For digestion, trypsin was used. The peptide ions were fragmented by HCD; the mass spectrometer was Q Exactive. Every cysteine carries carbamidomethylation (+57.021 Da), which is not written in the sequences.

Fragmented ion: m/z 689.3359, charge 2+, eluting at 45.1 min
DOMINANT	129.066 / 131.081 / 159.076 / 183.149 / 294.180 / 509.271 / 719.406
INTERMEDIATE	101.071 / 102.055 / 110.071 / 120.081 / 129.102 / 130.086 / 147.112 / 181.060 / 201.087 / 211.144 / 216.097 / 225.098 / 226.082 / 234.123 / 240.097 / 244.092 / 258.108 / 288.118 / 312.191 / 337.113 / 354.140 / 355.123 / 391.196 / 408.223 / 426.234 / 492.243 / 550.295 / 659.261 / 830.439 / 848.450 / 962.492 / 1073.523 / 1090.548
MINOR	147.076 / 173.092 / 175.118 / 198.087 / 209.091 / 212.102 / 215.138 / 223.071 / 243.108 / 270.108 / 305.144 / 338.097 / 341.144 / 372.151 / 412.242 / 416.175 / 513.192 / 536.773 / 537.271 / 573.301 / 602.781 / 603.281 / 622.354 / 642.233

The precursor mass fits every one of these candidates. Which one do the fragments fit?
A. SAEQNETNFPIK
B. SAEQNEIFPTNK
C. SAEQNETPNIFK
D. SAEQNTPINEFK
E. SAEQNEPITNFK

E, sequence SAEQNEPITNFK. Matched b and y ions stand at 9 for A, 9 for B, 10 for C, 9 for D and 13 for E.

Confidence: 99%
Ion assignments: y1 at 147.112; y2 at 294.180; y3 at 408.223; y4 at 509.271; y5 at 622.354; y6 at 719.406; y7 at 848.450; y8 at 962.492; y9 at 1090.548; b2 at 159.076; b3 at 288.118; b4 at 416.175; b6 at 659.261; y1-H2O at 129.102; y1-NH3 at 130.086; y3-NH3 at 391.196; y4-NH3 at 492.243; y7-H2O at 830.439; y9-NH3 at 1073.523; y9-H2O++ at 536.773; y9-NH3++ at 537.271; b3-H2O at 270.108; b5-NH3 at 513.192; b6-NH3 at 642.233; a2 at 131.081; internal AE-CO at 173.092; internal PI-CO at 183.149; internal TN-H2O at 198.087; internal AE at 201.087; internal PI at 211.144; internal IT at 215.138; internal TN at 216.097; internal NE-H2O at 226.082; internal EQ-H2O at 240.097; internal QN at 243.108; internal NE at 244.092; internal EQ at 258.108; internal PIT at 312.191; internal NEP at 341.144; internal EQN-H2O at 354.140; internal EQN at 372.151; internal PITN at 426.234; internal PITNF at 573.301; imm Q at 101.071; imm E at 102.055; imm F at 120.081